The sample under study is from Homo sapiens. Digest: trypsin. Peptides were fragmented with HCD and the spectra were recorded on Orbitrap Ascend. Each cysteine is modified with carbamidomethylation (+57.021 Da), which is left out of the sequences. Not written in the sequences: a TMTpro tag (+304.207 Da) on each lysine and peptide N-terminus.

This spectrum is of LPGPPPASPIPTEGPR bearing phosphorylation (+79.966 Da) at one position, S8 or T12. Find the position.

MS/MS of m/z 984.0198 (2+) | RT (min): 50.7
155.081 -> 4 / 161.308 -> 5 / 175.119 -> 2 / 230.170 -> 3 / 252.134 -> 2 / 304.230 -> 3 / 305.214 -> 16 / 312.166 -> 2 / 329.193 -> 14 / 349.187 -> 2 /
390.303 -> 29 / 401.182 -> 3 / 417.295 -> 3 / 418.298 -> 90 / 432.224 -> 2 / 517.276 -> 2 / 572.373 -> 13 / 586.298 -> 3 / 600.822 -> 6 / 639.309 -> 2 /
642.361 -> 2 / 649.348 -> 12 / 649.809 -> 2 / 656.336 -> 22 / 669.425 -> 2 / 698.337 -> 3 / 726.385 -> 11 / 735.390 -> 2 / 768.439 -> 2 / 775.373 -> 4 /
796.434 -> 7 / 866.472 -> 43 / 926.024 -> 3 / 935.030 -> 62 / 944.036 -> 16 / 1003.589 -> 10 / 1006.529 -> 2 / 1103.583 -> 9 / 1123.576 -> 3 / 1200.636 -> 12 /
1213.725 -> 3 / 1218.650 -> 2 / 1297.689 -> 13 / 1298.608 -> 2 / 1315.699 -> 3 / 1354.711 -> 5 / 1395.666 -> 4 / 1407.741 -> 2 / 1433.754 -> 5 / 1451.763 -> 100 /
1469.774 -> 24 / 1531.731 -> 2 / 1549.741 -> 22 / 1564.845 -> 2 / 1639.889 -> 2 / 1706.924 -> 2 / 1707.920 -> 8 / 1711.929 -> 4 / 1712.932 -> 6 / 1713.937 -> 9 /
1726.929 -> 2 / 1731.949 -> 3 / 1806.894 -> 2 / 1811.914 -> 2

A modification at S8 accounts for y6 at 656.336 and y8 at 866.472, whereas one at T12 does not. S8 is the modified position, so the peptide reads LPGPPPAS[+79.9663]PIPTEGPR.

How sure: very strong, 99%
Marked peaks:
1451.763,y15-H3PO4
418.298,b1
935.030,precursor-H3PO4(2+)
866.472,y8
390.303,a1
656.336,y6
1549.741,y15
305.214,intact tag
329.193,y3
572.373,b3
1297.689,y13-H3PO4
649.348,y13-H3PO4(2+)
1200.636,y12-H3PO4
726.385,y15-H3PO4(2+)
1003.589,b8-H3PO4
1103.583,y11-H3PO4
600.822,y12-H3PO4(2+)
1354.711,y14-H3PO4
155.081,internal-PG
1395.666,y13
775.373,y15(2+)
1213.725,b10-H3PO4
698.337,y13(2+)
639.309,y6-NH3
349.187,internal-PGPP
175.119,y1
252.134,internal-PGP
1531.731,y15-H2O
312.166,y3-NH3
1006.529,y10-H3PO4
1298.608,y12
517.276,internal-PGPPPA
669.425,b4
649.809,y12(2+)